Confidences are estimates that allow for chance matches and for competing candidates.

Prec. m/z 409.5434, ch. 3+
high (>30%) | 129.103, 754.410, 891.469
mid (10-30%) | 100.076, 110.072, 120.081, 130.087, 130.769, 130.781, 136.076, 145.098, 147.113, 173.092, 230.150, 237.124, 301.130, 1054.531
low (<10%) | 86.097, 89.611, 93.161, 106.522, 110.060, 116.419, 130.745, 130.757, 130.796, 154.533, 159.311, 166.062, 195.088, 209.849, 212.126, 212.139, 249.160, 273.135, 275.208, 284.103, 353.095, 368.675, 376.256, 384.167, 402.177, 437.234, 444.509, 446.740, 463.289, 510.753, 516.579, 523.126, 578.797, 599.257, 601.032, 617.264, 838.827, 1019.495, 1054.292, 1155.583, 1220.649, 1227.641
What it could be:
1. ATYHGSFSTKK, 99%
Modified residues: none | Explained intensity: 72% | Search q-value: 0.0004 | Protein match: Collagen alpha-3(VI) chain (COL6A3, P12111) | Location: 3068-3078 | Precursor neutral mass: 1225.608 Da | Stretches of unproven order: G5-S6
Peak annotations: 110.072 -> immonium H, 120.081 -> immonium F, 129.103 -> y1-H2O, 130.087 -> y1-NH3, 136.076 -> immonium Y, 145.098 -> a2, 147.113 -> y1, 173.092 -> b2, 195.088 -> internal-HG, 212.139 -> internal-TK-H2O, 230.150 -> internal-TK, 273.135 -> internal-YH-CO, 275.208 -> y2, 301.130 -> internal-YH, 376.256 -> y3, 384.167 -> internal-TYH-H2O, 402.177 -> internal-TYH, 437.234 -> y8-H2O^2, 463.289 -> y4, 599.257 -> b6-H2O, 617.264 -> b6, 754.410 -> y7, 891.469 -> y8, 1054.531 -> y9, 1155.583 -> y10

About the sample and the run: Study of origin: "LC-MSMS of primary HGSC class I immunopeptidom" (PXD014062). The sample originates from Homo sapiens. Tumor homogenized in CHAPS lysis buffer; MHC class I peptides immunoprecipitated with W6/32 antibody beads, dried; nano-LC C18 56-min gradient on Q Exactive HF, data-dependent top-20 MS/MS. The workflow contained no protease digestion step. Instrument = Q Exactive HF.